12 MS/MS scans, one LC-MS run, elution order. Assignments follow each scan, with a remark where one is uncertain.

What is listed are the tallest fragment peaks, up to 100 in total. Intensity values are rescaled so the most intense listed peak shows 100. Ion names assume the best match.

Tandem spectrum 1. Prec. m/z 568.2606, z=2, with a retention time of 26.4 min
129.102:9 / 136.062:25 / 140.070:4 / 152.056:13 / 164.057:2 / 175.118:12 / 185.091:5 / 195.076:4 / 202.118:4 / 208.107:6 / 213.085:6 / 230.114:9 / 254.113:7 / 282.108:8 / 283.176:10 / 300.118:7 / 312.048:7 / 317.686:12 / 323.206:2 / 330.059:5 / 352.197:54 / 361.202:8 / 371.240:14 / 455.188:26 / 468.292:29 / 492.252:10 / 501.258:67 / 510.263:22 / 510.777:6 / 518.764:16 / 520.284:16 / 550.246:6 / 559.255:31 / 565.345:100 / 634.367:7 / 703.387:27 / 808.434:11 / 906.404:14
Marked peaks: 175.12 is y1 +R, 371.24 is y3 +PV, 468.29 is y4 +P, 565.35 is y5 +P, 283.18 is y5^2, 906.40 is y8 +SSS[Phospho], 230.11 is b2 +QT, 634.37 is y6-H3PO4, 317.69 is y6-H3PO4^2, 361.20 is y7-H3PO4^2, 808.43 is y8-H3PO4, 213.09 is b2-NH3, 300.12 is b3-NH3, 202.12 is a2, 559.26 is parent-H2O^2
Best match: QTSSS[Phospho]PPPVR (prob. 0.98)
Calculated mass: 1134.5071 Da | Source protein: Serine/arginine repetitive matrix protein 1 (SRRM1, Q8IYB3) | Protein positions: 692-701

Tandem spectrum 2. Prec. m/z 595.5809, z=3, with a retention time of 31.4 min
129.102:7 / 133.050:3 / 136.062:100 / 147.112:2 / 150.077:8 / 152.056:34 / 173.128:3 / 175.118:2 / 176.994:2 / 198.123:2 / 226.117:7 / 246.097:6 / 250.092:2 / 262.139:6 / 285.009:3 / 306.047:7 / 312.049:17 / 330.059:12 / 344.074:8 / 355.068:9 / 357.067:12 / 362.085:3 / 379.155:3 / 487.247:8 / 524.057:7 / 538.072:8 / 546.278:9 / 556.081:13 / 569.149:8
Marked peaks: 147.11 is y1 +K, 262.14 is y2 +D, 487.25 is y4 +PQ, 226.12 is b2 +PQ, 379.16 is b6^2, 129.10 is y1-H2O, 198.12 is a2
Best match: PQSFC[Carbamidomethyl]HSSSIS[Phospho]PQDK (prob. 0.55); alternatively PQSFC[Carbamidomethyl]HSSS[Phospho]ISPQDK (prob. 0.10); alternatively PQSFC[Carbamidomethyl]HSS[Phospho]SISPQDK (prob. 0.10); alternatively PQSFC[Carbamidomethyl]HS[Phospho]SSISPQDK (prob. 0.10)
Positional isomers that this scan does not fully resolve.
Source protein: Arf-GAP with SH3 domain, ANK repeat and PH domain-containing protein 1 (ASAP1, Q9ULH1) | Protein positions: 736-750

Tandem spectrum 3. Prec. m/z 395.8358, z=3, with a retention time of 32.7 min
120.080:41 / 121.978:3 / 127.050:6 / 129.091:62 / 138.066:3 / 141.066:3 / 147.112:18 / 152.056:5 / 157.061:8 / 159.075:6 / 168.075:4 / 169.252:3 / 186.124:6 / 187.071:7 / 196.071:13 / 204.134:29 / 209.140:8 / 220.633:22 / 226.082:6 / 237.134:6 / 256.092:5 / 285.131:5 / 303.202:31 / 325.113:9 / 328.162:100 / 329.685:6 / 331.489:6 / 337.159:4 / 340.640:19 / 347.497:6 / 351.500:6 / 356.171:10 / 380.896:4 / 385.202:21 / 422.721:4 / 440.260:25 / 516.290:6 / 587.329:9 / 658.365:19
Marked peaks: 147.11 is y1 +K, 204.13 is y2 +G, 303.20 is y3 +V, 440.26 is y4 +H, 220.63 is y4^2, 587.33 is y5 +F, 658.37 is y6 +A, 329.69 is y6^2, 422.72 is y8^2 +GE, 186.12 is y2-H2O, 385.20 is y7-H2O^2, 157.06 is b2-H3PO4, 159.08 is internal-GE-CO, 187.07 is internal-GE, 209.14 is internal-HV-CO, 237.13 is internal-HV, 285.13 is internal-FH, 356.17 is internal-AFH, 120.08 is imm F
Best match: SS[Phospho]SGEAFHVGK (prob. 0.55); alternatively S[Phospho]SSGEAFHVGK (prob. 0.35); alternatively SSS[Phospho]GEAFHVGK (prob. 0.05)
Positional isomers that this scan does not fully resolve.
Source protein: Alpha-2-HS-glycoprotein (AHSG, P12763) | Protein positions: 323-333

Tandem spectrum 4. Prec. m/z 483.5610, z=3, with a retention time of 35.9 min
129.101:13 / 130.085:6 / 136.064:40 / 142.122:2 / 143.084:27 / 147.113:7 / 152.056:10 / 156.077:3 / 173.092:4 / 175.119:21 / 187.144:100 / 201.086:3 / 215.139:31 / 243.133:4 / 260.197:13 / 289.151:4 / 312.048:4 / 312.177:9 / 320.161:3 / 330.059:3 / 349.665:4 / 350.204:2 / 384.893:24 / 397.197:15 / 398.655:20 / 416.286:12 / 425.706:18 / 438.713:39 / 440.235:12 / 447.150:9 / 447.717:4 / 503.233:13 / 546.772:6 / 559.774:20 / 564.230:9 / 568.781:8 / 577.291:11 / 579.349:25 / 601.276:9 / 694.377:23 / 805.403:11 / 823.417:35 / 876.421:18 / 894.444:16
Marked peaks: 175.12 is y1 +R, 312.18 is y2 +H, 440.24 is y3 +Q, 577.29 is y4 +H, 289.15 is y4^2, 215.14 is b2 +TI, 397.20 is y6-H3PO4^2, 447.72 is y7-H3PO4^2, 568.78 is y9-H3PO4^2, 187.14 is a2
Best match: TILETS[Phospho]FHQHR (prob. 0.95)
Calculated mass: 1447.6609 Da | Source protein: Cytospin-B (SPECC1, Q5M775) | Protein positions: 420-430

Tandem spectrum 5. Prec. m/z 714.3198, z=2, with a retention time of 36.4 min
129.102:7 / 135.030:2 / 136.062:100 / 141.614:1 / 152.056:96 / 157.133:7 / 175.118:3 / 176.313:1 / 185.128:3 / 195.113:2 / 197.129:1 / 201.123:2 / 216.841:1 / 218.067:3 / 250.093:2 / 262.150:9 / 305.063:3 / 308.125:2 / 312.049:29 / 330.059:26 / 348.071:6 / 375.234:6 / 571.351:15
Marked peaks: 175.12 is y1 +R, 262.15 is y2 +S, 375.23 is y3 +L, 571.35 is y5 +PV, 185.13 is b2 +IA, 157.13 is a2
Best match: IAGGGSSC[Carbamidomethyl]S[Phospho]PVLSR (prob. 0.45); alternatively IAGGGS[Phospho]SC[Carbamidomethyl]SPVLSR (prob. 0.20); alternatively IAGGGSS[Phospho]C[Carbamidomethyl]SPVLSR (prob. 0.20)
Positional isomers that this scan does not fully resolve.
Source protein: Huntingtin (HTT, P42858) | Protein positions: 424-437

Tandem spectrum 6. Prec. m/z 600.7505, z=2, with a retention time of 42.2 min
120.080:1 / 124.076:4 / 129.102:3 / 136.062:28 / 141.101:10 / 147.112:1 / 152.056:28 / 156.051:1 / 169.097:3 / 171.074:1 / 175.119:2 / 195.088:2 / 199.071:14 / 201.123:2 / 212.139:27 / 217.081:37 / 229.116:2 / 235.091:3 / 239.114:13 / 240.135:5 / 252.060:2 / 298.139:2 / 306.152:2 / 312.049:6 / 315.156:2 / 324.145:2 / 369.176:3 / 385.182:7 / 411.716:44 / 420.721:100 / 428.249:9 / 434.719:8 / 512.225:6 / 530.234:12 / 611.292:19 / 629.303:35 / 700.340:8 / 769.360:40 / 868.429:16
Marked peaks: 235.09 is y2 +ES, 239.11 is b2 +HT, 530.23 is b5 +FSG, 629.30 is b6 +V, 315.16 is b6^2, 700.34 is b7 +A, 217.08 is y2-H2O, 512.23 is b5-H2O, 611.29 is b6-H2O, 306.15 is b6-H2O^2, 769.36 is b8-H3PO4, 385.18 is b8-H3PO4^2, 868.43 is b9-H3PO4, 434.72 is b9-H3PO4^2, 201.12 is internal-VE-CO, 229.12 is internal-VE, 120.08 is imm F
Best match: HTFSGVAS[Phospho]VES (prob. 0.99)
Calculated mass: 1199.4860 Da | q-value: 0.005 | Source protein: Alpha-2-HS-glycoprotein (AHSG, P12763) | Protein positions: 313-323

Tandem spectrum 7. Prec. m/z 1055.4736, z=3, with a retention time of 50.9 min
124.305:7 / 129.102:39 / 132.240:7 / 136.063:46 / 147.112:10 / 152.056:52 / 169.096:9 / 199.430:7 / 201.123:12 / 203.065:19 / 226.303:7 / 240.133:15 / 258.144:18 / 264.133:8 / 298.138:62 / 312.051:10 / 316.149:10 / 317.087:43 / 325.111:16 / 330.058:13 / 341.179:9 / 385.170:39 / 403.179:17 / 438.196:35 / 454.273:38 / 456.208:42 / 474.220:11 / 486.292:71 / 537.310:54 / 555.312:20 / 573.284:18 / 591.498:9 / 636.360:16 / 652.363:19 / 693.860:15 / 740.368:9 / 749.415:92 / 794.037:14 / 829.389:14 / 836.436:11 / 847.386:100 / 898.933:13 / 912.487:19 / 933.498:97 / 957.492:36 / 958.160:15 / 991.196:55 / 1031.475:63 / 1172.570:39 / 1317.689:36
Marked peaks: 147.11 is y1 +K, 486.29 is y4 +PLE, 847.39 is y7 +PPS[Phospho], 1031.48 is y9 +PS, 203.07 is b2 +DS, 316.15 is b3 +I, 403.18 is b4 +S, 474.22 is b5 +A, 573.28 is b6 +V, 129.10 is y1-H2O, 258.14 is y2-H2O, 555.31 is y5-H3PO4, 652.36 is y6-H3PO4, 749.42 is y7-H3PO4, 829.39 is y7-H2O, 933.50 is y9-H3PO4, 1317.69 is y13-H3PO4, 898.93 is y17-H3PO4^2, 298.14 is b3-H2O, 385.17 is b4-H2O, 456.21 is b5-H2O, 1172.57 is b12-H3PO4, 201.12 is internal-SI
Best match: DSISAVS[Phospho]SEKVSPSKS[Phospho]PSLSPSPPS[Phospho]PLEK (prob. 0.35); alternatively DSISAVSS[Phospho]EKVSPSKS[Phospho]PSLSPSPPS[Phospho]PLEK (prob. 0.30); alternatively DSISAVS[Phospho]SEKVSPS[Phospho]KSPSLSPSPPS[Phospho]PLEK (prob. 0.05); alternatively DSISAVS[Phospho]SEKVSPSKSPSLS[Phospho]PSPPS[Phospho]PLEK (prob. 0.05)
Positional isomers that this scan does not fully resolve.

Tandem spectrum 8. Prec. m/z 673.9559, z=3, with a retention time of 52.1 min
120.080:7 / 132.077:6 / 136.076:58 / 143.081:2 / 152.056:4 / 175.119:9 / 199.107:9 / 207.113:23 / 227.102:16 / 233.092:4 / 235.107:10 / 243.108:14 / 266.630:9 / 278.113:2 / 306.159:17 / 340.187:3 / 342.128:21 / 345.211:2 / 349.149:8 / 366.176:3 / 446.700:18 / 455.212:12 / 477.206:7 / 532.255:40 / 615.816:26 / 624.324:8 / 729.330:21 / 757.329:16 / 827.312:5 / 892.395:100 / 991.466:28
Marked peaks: 175.12 is y1 +R, 306.16 is y2 +M, 532.26 is y4 +PE, 266.63 is y4^2, 827.31 is y6 +S[Phospho]Q, 235.11 is b2 +AY, 349.15 is b3 +N, 477.21 is b4 +Q, 729.33 is y6-H3PO4, 892.40 is y7-H3PO4, 446.70 is y7-H3PO4^2, 991.47 is y8-H3PO4, 207.11 is a2, 199.11 is internal-PE-CO, 227.10 is internal-PE, 243.11 is internal-NQ, 278.11 is internal-YN, 342.13 is internal-PED, 455.21 is internal-PEDL, 136.08 is imm Y
Best match: AYNQPEDLVYS[Phospho]QPEMR (prob. 0.99)
Calculated mass: 2018.8445 Da | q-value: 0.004 | Source protein: Tyrosine-protein phosphatase non-receptor type 14 (PTPN14, Q15678) | Protein positions: 476-491

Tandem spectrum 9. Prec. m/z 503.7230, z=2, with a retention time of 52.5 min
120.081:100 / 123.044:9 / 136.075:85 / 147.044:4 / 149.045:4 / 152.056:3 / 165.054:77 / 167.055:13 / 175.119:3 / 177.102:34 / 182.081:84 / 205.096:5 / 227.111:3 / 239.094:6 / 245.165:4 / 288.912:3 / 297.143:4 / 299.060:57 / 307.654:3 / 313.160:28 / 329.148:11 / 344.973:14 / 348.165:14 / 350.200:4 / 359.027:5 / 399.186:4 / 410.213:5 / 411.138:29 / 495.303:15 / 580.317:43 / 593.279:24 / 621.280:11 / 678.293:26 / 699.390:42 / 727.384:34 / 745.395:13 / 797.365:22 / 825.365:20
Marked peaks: 182.08 is y1 +Y, 329.15 is y2 +F, 411.14 is b3 +SRS[Phospho], 621.28 is b5 +PL, 678.29 is b6 +G, 825.37 is b7 +F, 227.11 is b2-NH3, 313.16 is b3-H3PO4, 410.21 is b4-H3PO4, 580.32 is b6-H3PO4, 727.38 is b7-H3PO4, 593.28 is a5, 797.37 is a7, 177.10 is internal-GF-CO, 205.10 is internal-GF, 120.08 is imm F, 136.08 is imm Y
Best match: SRS[Phospho]PLGFY (prob. 0.90); alternatively S[Phospho]RSPLGFY (prob. 0.10)
Positional isomers that this scan does not fully resolve.
Calculated mass: 1005.4321 Da | Source protein: RNA-binding protein 12B (RBM12B, Q8IXT5) | Protein positions: 278-285

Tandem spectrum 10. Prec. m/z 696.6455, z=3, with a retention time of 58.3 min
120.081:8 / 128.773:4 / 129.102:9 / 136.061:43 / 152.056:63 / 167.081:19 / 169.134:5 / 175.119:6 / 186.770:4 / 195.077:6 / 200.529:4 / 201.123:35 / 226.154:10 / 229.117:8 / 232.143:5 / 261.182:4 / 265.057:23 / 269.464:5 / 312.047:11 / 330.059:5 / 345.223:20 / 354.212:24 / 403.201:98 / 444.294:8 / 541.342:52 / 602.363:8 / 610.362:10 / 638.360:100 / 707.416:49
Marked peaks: 175.12 is y1 +R, 232.14 is y2 +G, 345.22 is y3 +L, 444.29 is y4 +V, 541.34 is y5 +P, 403.20 is y7^2 +PS[Phospho], 229.12 is b2 +DL, 610.36 is y6-H3PO4, 707.42 is y7-H3PO4, 354.21 is y7-H3PO4^2, 201.12 is a2, 226.15 is internal-PK, 265.06 is internal-S[Phospho]P
Best match: DLSTS[Phospho]PKPS[Phospho]PIPS[Phospho]PVLGR (prob. 0.40); alternatively DLS[Phospho]TSPKPS[Phospho]PIPS[Phospho]PVLGR (prob. 0.15); alternatively DLS[Phospho]TS[Phospho]PKPSPIPS[Phospho]PVLGR (prob. 0.15); alternatively DLST[Phospho]SPKPS[Phospho]PIPS[Phospho]PVLGR (prob. 0.10)
Positional isomers that this scan does not fully resolve.

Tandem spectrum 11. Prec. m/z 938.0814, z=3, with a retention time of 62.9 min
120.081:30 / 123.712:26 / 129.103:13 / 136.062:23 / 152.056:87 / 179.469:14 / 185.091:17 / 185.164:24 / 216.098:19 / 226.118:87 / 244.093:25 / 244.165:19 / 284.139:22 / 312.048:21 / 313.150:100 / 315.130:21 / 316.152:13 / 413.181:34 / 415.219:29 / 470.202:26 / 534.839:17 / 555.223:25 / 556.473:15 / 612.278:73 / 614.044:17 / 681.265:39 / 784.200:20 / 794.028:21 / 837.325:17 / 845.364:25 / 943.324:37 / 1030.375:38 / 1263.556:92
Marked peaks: 244.17 is y2 +PK, 555.22 is y5 +SGS[Phospho], 943.32 is y9, 1030.38 is y10 +S, 681.27 is y13^2 +PSF, 837.33 is y16^2 +PQS, 415.22 is b4, 129.10 is y1-H2O, 845.36 is y9-H3PO4, 1263.56 is y13-H3PO4, 185.16 is a2, 313.15 is internal-PQS, 316.15 is internal-SDL, 413.18 is internal-PWE, 470.20 is internal-PWEG, 612.28 is internal-PWEGAA, 120.08 is imm F
Best match: LVSDLPWEGAAPQSPSFSGSEDSGS[Phospho]PK (prob. 0.70); alternatively LVSDLPWEGAAPQSPSFSGSEDS[Phospho]GSPK (prob. 0.15)
Positional isomers that this scan does not fully resolve.
Source protein: Beta-2-syntrophin (SNTB2, Q13425) | Protein positions: 209-235

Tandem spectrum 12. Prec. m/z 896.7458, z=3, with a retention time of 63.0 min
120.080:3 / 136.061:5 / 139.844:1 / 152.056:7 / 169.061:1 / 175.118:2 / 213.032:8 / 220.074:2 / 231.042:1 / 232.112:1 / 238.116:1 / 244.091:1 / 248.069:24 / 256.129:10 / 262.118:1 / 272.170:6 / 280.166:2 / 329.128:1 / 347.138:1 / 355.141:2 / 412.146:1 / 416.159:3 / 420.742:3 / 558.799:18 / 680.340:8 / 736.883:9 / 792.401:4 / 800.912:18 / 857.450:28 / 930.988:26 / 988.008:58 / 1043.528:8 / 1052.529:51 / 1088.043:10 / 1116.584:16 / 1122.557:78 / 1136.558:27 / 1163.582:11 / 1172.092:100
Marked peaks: 175.12 is y1 +R, 272.17 is y2 +P, 420.74 is y7^2, 1116.58 is y9 +FE, 558.80 is y9^2, 680.34 is y11^2 +QD, 736.88 is y12^2 +I, 800.91 is y13^2 +Q, 857.45 is y14^2 +L, 930.99 is y15^2 +F, 988.01 is y16^2 +N, 1052.53 is y17^2 +E, 1088.04 is y18^2 +A, 248.07 is b2 +SC[Carbamidomethyl], 347.14 is b3 +V, 792.40 is y13-NH3^2, 1043.53 is y17-H2O^2, 1122.56 is y19-H3PO4^2, 1172.09 is y20-H3PO4^2, 329.13 is b3-H2O, 416.16 is b4-H3PO4, 220.07 is a2, 244.09 is internal-EN, 262.12 is internal-NF, 120.08 is imm F
Best match: SC[Carbamidomethyl]VS[Phospho]AENFLQIQDFEGLQNRPR (prob. 0.99)
Calculated mass: 2687.2163 Da | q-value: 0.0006 | Source protein: NUAK family SNF1-like kinase 1 (NUAK1, O60285) | Protein positions: 600-621

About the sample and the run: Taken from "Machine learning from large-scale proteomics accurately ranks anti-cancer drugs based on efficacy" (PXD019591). The sample was taken from Homo sapiens. Sample details: material: cancer cell line. The digesting enzyme was trypsin. Instrument: Q Exactive Plus.